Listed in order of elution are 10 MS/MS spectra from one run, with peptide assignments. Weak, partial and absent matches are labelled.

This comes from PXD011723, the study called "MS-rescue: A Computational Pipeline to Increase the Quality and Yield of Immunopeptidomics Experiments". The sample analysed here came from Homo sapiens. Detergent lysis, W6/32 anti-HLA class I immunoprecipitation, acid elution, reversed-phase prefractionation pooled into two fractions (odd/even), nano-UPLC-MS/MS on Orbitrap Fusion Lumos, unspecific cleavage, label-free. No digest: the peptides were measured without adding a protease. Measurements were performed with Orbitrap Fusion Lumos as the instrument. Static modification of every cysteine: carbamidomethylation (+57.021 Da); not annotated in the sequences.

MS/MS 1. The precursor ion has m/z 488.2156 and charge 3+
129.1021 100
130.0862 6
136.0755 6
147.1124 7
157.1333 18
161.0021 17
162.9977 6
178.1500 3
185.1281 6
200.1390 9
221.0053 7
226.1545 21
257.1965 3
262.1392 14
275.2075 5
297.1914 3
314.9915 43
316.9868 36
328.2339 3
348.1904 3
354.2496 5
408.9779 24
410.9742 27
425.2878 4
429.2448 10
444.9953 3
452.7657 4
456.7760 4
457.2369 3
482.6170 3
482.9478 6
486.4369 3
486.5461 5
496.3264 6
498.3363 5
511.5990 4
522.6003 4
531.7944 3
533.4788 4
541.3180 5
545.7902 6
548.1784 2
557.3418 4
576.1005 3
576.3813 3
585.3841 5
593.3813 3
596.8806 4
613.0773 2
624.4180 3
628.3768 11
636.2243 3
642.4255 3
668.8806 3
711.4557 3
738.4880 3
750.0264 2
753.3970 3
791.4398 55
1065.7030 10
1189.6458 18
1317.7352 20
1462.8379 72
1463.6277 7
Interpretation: no confident match
Seems to contain ions of: RLRDPDSHIVKK, 3+, precursor 488.62. Ions: y1 147.1124, y2 275.2075, b4 541.3180, y5 624.4180, y6 711.4557, b6 753.3970, b10 1189.6458, b11 1317.7352

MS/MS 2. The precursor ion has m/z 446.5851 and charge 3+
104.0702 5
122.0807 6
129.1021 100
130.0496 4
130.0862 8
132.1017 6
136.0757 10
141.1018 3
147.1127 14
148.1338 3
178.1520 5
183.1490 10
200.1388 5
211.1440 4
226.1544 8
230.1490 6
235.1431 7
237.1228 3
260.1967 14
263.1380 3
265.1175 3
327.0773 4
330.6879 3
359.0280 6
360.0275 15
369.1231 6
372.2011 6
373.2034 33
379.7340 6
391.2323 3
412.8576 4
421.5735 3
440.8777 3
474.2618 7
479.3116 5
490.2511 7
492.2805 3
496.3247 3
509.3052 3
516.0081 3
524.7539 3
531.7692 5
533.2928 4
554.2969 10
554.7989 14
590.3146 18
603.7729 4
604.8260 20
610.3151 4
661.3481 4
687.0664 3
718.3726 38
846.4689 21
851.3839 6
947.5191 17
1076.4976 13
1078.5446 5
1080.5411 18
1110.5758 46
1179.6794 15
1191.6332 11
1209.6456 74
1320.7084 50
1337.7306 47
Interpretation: KVYTKGAGSGELK
How sure: firm, 99%
Not ruled out: n/a
Mass error: -1.2 ppm
Bond coverage: 10 of 12
Species: Homo sapiens
Peak annotations: y1-H2O 129.1021, y1-NH3 130.0862, immonium Y 136.0757, y1 147.1127, b2-NH3 211.1440, y2 260.1967, b6-NH3²⁺ 330.6879, b3 391.2323, y10²⁺ 474.2618, b4 492.2805, y5 533.2928, y6 590.3146, y7 661.3481, y8 718.3726, y9 846.4689, y10 947.5191, b11 1078.5446, y11 1110.5758, b12 1191.6332, y12 1209.6456

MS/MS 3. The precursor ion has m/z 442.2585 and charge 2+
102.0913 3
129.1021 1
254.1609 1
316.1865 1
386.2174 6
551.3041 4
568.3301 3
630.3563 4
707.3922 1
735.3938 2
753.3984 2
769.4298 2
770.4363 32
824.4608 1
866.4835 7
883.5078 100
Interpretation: no confident match

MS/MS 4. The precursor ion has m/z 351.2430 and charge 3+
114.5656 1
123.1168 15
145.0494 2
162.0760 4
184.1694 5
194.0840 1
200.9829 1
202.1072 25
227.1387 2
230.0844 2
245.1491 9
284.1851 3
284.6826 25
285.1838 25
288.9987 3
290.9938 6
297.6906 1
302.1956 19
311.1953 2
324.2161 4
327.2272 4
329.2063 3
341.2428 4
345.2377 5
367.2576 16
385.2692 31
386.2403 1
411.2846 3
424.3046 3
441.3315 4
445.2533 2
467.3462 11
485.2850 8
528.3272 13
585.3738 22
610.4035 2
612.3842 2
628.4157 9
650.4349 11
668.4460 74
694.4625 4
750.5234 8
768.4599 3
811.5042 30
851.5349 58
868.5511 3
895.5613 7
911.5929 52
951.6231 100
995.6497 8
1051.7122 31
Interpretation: unknown

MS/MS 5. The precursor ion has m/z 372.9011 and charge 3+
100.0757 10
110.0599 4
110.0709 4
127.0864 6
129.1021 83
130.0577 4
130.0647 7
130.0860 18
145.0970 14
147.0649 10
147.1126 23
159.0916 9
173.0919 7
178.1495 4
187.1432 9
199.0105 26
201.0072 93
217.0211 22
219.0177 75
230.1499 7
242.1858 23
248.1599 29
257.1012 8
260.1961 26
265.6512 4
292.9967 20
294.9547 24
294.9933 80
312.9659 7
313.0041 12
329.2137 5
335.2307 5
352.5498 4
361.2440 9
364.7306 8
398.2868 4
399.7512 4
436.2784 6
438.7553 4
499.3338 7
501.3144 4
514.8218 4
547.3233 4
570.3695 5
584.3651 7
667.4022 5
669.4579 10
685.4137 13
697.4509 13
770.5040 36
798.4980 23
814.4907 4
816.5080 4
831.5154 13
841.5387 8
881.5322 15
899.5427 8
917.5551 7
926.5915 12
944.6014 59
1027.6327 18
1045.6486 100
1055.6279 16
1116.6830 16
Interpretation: ATIRKWLTK
How sure: firm, 99%
Not ruled out: n/a
Mass error: -0.0 ppm
Bond coverage: 7 of 8
Species: Homo sapiens
Peak annotations: y1-H2O 129.1021, y1-NH3 130.0860, a2 145.0970, y1 147.1126, immonium W 159.0916, b2 173.0919, y2-H2O 230.1499, y2 248.1599, y4-NH3²⁺ 265.6512, y3 361.2440, int. IRK 398.2868, int. TIRK 499.3338, y4 547.3233, b5 570.3695, int. IRKW 584.3651, y6-NH3 814.4907, y6 831.5154, y7-H2O 926.5915, y7 944.6014, y8-H2O 1027.6327, y8 1045.6486, prec 1116.6830

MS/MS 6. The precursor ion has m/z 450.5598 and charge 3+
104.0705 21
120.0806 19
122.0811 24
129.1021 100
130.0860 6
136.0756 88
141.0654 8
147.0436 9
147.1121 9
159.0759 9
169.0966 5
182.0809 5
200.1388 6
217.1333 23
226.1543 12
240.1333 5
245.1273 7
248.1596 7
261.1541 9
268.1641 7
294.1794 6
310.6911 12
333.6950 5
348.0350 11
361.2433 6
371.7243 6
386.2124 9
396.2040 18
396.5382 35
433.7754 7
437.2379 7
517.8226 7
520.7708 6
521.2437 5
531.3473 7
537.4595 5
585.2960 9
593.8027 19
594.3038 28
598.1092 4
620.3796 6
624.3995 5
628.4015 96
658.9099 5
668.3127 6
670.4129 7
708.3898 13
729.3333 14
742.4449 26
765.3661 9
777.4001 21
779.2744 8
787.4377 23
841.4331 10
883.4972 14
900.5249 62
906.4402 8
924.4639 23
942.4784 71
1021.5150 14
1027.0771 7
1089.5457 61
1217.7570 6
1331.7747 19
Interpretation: unknown

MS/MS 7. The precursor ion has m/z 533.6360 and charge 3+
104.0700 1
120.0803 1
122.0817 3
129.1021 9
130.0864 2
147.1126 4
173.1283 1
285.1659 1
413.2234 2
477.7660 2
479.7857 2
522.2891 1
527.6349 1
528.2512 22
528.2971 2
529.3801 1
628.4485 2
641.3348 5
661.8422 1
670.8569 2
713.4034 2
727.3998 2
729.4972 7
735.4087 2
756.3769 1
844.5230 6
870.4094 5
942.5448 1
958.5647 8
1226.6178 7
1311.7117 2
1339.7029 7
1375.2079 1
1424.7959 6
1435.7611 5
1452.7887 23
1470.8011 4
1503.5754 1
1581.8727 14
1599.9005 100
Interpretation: RQQDINDTVRLLK
How sure: firm, 99%
Not ruled out: n/a
Mass error: -2.4 ppm
Bond coverage: 11 of 12
Species: Homo sapiens
Peak annotations: y1-H2O 129.1021, y1-NH3 130.0864, y1 147.1126, b2 285.1659, b3 413.2234, y8²⁺ 479.7857, prec-H2O³⁺ 527.6349, b4 528.2512, y4 529.3801, y5 628.4485, b5 641.3348, b11-NH3²⁺ 661.8422, y6 729.4972, y7 844.5230, b7 870.4094, y8 958.5647, b10 1226.6178, a11 1311.7117, b11 1339.7029, a12 1424.7959, b12-NH3 1435.7611, b12 1452.7887

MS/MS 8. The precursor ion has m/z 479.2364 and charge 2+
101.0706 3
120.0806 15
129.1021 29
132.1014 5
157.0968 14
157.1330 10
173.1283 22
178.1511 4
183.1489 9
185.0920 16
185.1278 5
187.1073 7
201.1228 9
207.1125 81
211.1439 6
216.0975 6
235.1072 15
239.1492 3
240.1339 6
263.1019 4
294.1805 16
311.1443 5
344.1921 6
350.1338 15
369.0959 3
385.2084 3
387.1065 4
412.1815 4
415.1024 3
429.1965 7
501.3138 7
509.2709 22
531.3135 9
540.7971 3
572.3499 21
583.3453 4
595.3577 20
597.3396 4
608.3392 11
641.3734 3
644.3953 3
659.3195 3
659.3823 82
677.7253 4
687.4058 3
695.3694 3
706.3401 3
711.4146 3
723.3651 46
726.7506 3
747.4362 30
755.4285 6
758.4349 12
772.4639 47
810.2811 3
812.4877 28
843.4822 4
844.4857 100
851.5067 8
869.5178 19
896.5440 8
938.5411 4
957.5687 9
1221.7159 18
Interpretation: SFDVSQKF
How sure: good, 85%
Not ruled out: n/a
Mass error: -2.2 ppm
Bond coverage: 4 of 7
Species: Homo sapiens
Peak annotations: immonium Q 101.0706, immonium F 120.0806, a2 207.1125, b2 235.1072, y2 294.1805, int. SQK 344.1921, b3 350.1338, y4 509.2709, y5 608.3392, y6-NH3 706.3401, y6 723.3651

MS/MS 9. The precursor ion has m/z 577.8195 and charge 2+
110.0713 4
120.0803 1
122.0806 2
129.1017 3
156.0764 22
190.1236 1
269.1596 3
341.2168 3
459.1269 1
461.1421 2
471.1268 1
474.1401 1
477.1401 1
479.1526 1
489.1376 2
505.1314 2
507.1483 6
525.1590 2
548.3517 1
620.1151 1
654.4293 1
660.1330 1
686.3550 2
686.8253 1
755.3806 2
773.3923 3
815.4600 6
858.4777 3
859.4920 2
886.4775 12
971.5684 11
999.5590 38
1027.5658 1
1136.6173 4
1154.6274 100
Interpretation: not identified

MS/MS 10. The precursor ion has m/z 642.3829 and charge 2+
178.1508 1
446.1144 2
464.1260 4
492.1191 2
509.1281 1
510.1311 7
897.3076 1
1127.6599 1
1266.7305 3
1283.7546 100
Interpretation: none found